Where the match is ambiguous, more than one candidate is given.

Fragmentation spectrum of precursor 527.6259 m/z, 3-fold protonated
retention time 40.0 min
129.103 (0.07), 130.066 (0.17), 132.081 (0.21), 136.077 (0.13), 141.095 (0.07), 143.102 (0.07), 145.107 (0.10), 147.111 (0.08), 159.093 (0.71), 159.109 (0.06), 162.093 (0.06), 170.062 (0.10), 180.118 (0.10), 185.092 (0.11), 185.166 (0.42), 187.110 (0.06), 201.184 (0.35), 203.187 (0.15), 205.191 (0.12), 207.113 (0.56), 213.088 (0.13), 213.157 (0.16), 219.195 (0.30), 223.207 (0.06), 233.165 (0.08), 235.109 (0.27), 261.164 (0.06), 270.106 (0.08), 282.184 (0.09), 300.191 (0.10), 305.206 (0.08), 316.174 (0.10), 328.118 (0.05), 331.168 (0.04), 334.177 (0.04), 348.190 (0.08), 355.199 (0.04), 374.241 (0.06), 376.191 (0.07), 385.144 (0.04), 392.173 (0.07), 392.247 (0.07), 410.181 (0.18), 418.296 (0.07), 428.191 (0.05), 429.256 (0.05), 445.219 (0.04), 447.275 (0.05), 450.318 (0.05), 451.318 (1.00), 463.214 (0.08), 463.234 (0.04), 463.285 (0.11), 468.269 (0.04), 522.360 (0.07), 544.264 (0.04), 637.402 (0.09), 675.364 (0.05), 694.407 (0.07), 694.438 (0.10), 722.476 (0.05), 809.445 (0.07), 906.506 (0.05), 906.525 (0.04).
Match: IVSFLDPDGWK[iTRAQ8plex], confident
PTMs: an iTRAQ 8-plex tag on K11
Chemical formula: C68[13C]7H113N16[15N]O20
Mass error: +0.4 ppm
Share of listed intensity explained: 38%
Bond coverage: 7 of 10
Protein match: Lactoylglutathione lyase (Ahy_A04g021207, A0A445DJL0)
Protein positions: 263-273
Protein's organism: Arachis hypogaea
Measured neutral mass: 1579.856 Da
Order taken from the database: I1-V2, F4-D6
Identified fragments: 451.318 -> y1, 159.093 -> imm(W), 185.166 -> a2, 213.157 -> b2, 300.191 -> b3, 282.184 -> b3-H2O, 637.402 -> y2, 463.214 -> internal-SFLD, 270.106 -> internal-PDG, 348.190 -> internal-SFL, 809.445 -> y4, 694.407 -> y3, 906.506 -> y5, 675.364 -> b6, 429.256 -> b4-H2O, 334.177 -> internal-VSF

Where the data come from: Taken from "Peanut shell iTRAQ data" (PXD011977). Sample origin: Arachis hypogaea. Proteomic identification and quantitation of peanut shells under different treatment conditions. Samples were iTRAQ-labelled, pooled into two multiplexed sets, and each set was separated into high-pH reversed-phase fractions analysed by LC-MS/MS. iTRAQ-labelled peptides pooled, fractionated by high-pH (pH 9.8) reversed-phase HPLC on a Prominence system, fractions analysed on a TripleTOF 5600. Sample conditions: run type: fraction series; material: shell; extract: high-pH reversed-phase peptide fraction; itraq channels: mixed treatment conditions. Peptides were generated by digestion with trypsin. Measured on TripleTOF 5600.